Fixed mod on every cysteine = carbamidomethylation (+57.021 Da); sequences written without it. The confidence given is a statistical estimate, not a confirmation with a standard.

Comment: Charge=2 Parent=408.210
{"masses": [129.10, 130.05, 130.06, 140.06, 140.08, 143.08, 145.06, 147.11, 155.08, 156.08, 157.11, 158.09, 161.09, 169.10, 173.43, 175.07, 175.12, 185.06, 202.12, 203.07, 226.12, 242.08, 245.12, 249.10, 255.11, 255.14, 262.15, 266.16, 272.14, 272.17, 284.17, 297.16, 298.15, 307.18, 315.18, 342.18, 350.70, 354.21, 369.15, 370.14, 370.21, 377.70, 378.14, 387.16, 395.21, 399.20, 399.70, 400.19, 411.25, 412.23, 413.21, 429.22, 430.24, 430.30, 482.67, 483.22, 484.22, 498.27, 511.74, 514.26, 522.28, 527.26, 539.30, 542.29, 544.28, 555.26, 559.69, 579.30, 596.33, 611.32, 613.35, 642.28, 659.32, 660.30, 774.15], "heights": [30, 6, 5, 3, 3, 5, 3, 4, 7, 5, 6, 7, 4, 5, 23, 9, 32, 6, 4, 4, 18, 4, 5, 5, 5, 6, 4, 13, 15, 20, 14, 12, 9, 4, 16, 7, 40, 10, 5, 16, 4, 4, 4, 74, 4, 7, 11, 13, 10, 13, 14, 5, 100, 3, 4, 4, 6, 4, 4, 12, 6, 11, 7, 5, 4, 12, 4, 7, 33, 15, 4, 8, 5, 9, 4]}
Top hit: RDGGASPR (0.95)
Molecular formula: C31H54N14O12 | Cleavages seen: 5 of 7 | Protein: Histone RNA hairpin-binding protein (Slbp, P97440) | Observed mass: 814.405 Da | Order not shown by the fragments: A5-S6
Ion assignments: y1-18 157.11; y1-17 158.09; y1 175.12; b2-17 255.11; y2-17 255.14; b2 272.14; y2 272.17; b4-17 369.15; p-18^2 399.20; p-17^2 399.70; y4-18 412.23; y4-17 413.21; y4 430.24; y6-17 527.26; y6 544.28; y7-17 642.28; y7 659.32

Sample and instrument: The sample was obtained from Mus musculus. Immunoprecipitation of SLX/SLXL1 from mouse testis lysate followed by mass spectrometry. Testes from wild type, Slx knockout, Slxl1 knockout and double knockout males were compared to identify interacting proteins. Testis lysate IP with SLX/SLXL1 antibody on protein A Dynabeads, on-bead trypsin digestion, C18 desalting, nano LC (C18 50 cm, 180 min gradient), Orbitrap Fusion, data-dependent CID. Conditions of this sample: material: testis lysate; treatment: SLX/SLXL1 antibody immunoprecipitation. The protease used was trypsin. The technique used to fragment the peptides was HCD.